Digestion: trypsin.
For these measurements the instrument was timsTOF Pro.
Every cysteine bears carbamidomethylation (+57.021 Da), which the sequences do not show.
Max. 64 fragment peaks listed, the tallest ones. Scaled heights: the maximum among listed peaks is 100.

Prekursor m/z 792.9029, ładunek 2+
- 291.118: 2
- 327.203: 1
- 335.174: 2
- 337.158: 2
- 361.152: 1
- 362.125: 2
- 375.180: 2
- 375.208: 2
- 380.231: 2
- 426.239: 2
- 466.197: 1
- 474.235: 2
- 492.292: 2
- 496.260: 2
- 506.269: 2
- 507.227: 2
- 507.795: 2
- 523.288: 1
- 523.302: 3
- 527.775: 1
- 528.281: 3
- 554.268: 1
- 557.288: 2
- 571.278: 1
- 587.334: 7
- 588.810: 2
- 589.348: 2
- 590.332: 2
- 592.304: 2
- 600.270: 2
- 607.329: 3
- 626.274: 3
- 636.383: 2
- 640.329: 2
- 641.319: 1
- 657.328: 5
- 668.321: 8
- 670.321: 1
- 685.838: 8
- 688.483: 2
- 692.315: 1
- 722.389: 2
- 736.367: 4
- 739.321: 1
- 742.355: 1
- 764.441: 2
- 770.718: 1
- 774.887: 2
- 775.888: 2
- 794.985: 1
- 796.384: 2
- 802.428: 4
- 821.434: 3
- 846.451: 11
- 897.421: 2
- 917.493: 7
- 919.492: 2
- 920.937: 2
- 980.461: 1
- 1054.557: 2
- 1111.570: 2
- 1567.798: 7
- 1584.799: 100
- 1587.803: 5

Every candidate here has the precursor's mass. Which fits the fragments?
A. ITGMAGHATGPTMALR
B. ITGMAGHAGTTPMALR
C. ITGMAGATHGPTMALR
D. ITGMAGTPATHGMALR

Option B. A count of matched b and y ions gives 11 for A, 13 for B, 8 for C and 7 for D.

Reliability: 0.99
Peak labels: 587.334 -> y5, 846.451 -> y8, 917.493 -> y9, 1054.557 -> y10, 527.775 -> y10^2, 1111.570 -> y11, 657.328 -> y13^2, 685.838 -> y14^2, 736.367 -> y15^2, 474.235 -> b5, 668.321 -> b7, 796.384 -> b9, 897.421 -> b10, 980.461 -> b11-18, 640.329 -> a7, 1584.799 -> precursor, 361.152 -> int(TGMA)
Apparently also in the isolation window: AAQTQAHIQIPPGPR, charge 2, m/z 792.93; its peaks: 523.302 -> y5, 636.383 -> y6, 764.441 -> y7, 821.434 -> b8